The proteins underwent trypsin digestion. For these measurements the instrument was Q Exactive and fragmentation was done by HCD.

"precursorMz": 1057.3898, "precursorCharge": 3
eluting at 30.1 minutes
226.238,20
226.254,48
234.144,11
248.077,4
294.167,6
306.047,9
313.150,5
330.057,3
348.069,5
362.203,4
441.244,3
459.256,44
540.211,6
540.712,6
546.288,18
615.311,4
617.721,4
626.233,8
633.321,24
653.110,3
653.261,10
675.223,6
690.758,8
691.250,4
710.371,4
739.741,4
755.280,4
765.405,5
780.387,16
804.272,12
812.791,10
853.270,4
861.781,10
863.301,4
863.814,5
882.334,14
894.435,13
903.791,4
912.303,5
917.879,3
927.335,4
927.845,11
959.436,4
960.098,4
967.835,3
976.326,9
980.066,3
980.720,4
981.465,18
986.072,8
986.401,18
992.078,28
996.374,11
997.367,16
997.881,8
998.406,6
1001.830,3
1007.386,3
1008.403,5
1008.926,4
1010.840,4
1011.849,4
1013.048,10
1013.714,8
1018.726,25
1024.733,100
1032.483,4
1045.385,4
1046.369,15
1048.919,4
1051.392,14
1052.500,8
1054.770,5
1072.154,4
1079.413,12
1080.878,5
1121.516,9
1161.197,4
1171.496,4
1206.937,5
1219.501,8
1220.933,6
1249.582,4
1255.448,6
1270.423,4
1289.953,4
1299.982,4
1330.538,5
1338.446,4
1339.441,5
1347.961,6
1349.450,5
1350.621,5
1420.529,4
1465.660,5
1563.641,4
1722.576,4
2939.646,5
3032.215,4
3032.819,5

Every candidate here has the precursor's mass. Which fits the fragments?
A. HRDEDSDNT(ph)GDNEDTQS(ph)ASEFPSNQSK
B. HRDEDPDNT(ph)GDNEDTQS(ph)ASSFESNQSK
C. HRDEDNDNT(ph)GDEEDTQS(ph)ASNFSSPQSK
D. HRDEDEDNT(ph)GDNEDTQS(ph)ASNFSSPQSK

The answer is C.

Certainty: secure
Fragment matches: 234.14 y2; 294.17 b2; 313.15 internal SPQ; 362.20 y3; 441.24 y4-18; 459.26 y4; 540.21 b9-98(2+); 540.71 b9-98(2+)+i; 546.29 y5; 615.31 y6-18; 626.23 b11-98(2+); 633.32 y6; 653.26 b5; 675.22 b11(2+); 690.76 b12-98(2+); 739.74 b12(2+); 755.28 b13-98(2+); 780.39 y7; 804.27 b13(2+); 812.79 b14-98(2+); 853.27 b14-17(2+); 861.78 b14(2+); 863.30 b15-98(2+); 882.33 b7; 894.44 y8; 903.79 b15-17(2+); 912.30 b15(2+); 927.34 b16-98(2+); 976.33 b16(2+); 981.47 y9; 996.37 b8; 1010.84 b17-98(2+); 1024.73 p-98(3+); 1046.37 b18-98(2+); 1051.39 p-18(3+); 1052.50 y10; 1079.41 b9-98; 1121.52 y11-98; 1219.50 y11; 1249.58 y12-98; 1330.54 y12-17; 1347.96 b23-17(2+); 1349.45 b11; 1350.62 y13-98; 1465.66 y14-98; 1563.64 y14; 1722.58 b14